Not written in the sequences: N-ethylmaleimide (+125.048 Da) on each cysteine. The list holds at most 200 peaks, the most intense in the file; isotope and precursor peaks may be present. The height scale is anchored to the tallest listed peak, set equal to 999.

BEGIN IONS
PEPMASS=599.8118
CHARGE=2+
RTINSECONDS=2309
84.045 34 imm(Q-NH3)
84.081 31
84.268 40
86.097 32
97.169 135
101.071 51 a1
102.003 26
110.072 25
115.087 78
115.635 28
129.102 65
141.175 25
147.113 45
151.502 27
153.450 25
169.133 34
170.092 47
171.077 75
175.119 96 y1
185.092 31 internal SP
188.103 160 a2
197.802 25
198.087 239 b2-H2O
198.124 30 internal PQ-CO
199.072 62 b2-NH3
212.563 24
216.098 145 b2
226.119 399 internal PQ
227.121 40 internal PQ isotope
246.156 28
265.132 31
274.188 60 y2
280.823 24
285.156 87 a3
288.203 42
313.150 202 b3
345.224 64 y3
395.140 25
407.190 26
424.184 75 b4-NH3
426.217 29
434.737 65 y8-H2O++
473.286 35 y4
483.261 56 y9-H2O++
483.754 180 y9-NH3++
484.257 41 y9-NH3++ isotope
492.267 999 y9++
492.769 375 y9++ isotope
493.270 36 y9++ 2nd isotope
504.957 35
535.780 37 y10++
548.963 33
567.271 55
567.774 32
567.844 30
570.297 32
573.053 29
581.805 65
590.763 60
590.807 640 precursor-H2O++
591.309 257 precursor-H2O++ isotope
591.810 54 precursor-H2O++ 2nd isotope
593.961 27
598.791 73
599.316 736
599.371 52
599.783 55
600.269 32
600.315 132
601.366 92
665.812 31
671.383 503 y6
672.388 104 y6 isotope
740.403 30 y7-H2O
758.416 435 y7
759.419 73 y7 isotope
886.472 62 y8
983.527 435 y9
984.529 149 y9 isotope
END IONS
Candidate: QSPQSPTQAVR (99%)
PTMs: none | Molecular formula: C49H83N17O18 | Precursor mass error: -1.0 ppm | Cleavages seen: 9 of 10 | Protein: Acetyl-CoA carboxylase, isoform A (Acc, A1Z784) | Protein's organism: Drosophila melanogaster | Order not fixed by the main ion series: P6-T7

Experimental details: Organism: Drosophila melanogaster. The sample: strain: S2R+; material: cells; genotype: control knockdown (lacZ dsRNA). Digestion enzyme: trypsin. MS/MS on Q Exactive Plus, fragmentation by HCD.